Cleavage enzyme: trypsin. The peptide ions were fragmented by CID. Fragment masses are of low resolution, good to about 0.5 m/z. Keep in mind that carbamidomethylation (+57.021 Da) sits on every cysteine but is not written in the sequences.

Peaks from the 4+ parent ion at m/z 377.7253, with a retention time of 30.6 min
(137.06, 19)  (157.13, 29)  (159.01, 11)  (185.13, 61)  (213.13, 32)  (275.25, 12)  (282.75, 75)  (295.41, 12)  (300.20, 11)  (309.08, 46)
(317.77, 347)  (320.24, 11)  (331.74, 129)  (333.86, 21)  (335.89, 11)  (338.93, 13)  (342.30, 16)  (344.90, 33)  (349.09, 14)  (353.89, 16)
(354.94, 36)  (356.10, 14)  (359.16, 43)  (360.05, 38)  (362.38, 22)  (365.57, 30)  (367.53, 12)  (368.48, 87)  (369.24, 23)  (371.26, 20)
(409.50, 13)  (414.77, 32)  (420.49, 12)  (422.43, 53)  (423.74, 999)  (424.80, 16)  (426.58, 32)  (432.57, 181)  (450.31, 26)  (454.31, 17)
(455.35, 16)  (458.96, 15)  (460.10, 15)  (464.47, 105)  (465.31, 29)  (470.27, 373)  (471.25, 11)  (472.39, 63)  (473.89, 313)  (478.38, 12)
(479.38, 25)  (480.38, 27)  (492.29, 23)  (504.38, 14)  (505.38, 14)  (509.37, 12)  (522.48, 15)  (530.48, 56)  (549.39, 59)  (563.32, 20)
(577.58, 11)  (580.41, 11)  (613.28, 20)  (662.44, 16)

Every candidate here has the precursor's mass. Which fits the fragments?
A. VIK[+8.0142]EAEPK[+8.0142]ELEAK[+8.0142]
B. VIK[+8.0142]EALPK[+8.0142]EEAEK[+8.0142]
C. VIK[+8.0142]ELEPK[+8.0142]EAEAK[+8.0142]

B, which is VIK[+8.0142]EALPK[+8.0142]EEAEK[+8.0142].

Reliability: confident, 99%
Annotation: a2 = 185.13, b2 = 213.13, b6++ = 331.74, y7++ = 423.74, y11+++ = 432.57, y12-H2O+++ = 464.47, y12+++ = 470.27, y8++ = 480.38, b5 = 549.39